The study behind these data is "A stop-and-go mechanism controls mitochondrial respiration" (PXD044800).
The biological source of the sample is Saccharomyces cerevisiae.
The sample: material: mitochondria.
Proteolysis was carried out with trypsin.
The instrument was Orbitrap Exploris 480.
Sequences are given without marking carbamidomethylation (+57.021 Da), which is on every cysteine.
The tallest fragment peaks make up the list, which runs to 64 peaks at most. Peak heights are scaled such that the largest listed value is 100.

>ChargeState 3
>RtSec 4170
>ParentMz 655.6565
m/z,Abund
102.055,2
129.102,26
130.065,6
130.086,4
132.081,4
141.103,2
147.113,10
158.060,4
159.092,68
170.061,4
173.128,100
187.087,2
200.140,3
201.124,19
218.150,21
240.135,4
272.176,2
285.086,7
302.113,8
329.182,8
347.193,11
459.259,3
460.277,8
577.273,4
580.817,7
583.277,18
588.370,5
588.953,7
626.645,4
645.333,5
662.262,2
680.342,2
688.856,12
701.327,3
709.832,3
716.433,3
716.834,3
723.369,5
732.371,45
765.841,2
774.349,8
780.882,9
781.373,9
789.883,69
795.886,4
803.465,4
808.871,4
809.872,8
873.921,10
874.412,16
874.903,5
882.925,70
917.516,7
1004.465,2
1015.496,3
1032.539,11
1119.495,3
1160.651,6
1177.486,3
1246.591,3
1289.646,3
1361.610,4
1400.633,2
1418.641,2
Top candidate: SLWDSSEKDNSQKIEAK
Confidence: 0.99
Close rivals: none found
Modified residues: none
Calculated mass: 1963.9487 Da
Bond coverage: 16 of 16
Measured neutral mass: 1963.948 Da
Peak assignments: a2+ (173.128); y15++ (882.925); y14++ (789.883); immonium W (159.092); y13++ (732.371); y1-H2O+ (129.102); y2+ (218.150); b2+ (201.124); b15++ (874.412); y12++ (688.856); y9+ (1032.539); y3+ (347.193); y15-H2O++ (873.921); y1+ (147.113); y14-NH3++ (781.373); y14-H2O++ (780.882); y4+ (460.277); y3-H2O+ (329.182); int(WD) (302.113); y15+++ (588.953); y10++ (580.817); y8+ (917.516); y11++ (645.333); y5+ (588.370); y13-H2O++ (723.369); y1-NH3+ (130.086); y7+ (803.465); y16+++ (626.645); y8++ (459.259); y9-NH3+ (1015.496); y2-H2O+ (200.140); y6+ (716.433); immonium E (102.055); y12-NH3++ (680.342)